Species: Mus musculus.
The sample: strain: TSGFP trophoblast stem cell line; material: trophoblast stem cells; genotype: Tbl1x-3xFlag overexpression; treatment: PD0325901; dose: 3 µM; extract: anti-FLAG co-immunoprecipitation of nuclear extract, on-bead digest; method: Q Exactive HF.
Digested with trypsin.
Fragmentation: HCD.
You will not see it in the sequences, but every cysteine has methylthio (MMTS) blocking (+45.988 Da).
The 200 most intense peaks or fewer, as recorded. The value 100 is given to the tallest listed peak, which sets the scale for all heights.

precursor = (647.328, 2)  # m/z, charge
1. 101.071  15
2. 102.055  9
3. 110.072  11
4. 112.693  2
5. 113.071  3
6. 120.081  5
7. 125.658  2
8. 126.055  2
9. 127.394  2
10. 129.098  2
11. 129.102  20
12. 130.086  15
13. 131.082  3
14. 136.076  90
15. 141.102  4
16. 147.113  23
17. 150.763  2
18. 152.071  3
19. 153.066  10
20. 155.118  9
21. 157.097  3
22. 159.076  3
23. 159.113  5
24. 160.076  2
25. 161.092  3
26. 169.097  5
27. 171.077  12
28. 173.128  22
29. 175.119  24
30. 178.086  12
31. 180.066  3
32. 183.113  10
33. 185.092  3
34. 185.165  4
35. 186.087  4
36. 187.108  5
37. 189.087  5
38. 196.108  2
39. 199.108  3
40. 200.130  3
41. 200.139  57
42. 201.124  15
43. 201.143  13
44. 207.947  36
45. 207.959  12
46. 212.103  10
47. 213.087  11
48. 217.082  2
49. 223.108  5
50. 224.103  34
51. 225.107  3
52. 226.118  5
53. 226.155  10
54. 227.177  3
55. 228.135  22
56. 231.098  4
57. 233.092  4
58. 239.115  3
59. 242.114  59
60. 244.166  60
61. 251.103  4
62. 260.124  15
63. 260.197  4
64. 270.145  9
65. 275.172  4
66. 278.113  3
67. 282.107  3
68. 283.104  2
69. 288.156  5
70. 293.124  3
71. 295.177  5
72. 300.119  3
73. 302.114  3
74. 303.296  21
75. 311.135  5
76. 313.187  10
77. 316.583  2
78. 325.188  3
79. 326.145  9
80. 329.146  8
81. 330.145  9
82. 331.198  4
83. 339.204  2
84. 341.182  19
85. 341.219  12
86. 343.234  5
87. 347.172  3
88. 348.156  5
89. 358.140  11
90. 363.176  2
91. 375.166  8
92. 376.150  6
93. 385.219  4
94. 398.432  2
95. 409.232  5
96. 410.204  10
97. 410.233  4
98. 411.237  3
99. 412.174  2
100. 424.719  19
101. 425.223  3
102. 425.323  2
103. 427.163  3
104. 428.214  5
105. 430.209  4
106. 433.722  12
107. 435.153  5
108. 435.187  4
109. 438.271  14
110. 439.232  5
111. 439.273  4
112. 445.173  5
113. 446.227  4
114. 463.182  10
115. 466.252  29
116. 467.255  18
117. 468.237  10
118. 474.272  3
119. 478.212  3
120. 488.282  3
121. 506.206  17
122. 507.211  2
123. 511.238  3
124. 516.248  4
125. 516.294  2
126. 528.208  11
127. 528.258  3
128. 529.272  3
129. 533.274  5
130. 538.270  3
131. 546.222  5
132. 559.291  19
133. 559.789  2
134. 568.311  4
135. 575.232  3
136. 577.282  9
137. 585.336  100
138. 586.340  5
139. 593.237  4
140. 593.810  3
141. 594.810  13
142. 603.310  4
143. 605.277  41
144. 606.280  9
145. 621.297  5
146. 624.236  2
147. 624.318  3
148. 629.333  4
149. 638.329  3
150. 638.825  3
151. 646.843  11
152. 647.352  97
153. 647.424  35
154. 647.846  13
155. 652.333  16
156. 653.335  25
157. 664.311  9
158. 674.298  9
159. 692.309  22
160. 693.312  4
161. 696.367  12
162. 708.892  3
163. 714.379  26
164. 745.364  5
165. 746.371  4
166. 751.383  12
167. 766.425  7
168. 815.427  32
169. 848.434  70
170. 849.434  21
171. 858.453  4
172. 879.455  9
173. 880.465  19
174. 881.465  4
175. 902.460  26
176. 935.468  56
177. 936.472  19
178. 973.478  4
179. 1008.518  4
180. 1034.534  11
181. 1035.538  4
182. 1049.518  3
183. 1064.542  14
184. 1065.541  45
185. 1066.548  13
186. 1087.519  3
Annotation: 147.113 y1 +K; 244.166 y2 +P; 343.234 y3 +V; 474.272 y4 +M; 751.383 y7 +GGY; 848.434 y8 +P; 424.719 y8^2; 935.468 y9 +S; 468.237 y9^2; 1034.534 y10 +V; 159.076 b2 +AS; 260.124 b3 +T; 446.227 b5 +VS; 129.102 y1-18; 130.086 y1-17; 226.155 y2-18; 559.291 y11-18^2; 242.114 b3-18; 341.182 b4-18; 428.214 b5-18; 131.082 a2; 638.329 p-18^2; 212.103 int. PGG; 270.145 int. STV-18; 278.113 int. GGY; 288.156 int. STV; 375.166 int. PGGY; 506.206 int. PGGYM; 605.277 int. PGGYMV; 136.076 Imm-Y; 425.223 y8^2+i; 507.211 int. PGGYM+i; 559.789 y11-18^2+i; 606.280 int. PGGYMV+i; 849.434 y8+i; 936.472 y9+i; 1035.538 y10+i
Candidate: ASTVSPGGYMVPK
Assignment confidence: 0.99
Modified residues: none
Elemental formula: C57H92N14O18S
Calculated mass: 1292.6435 Da
Intensity explained: 33%
Cleavages seen: 9 of 12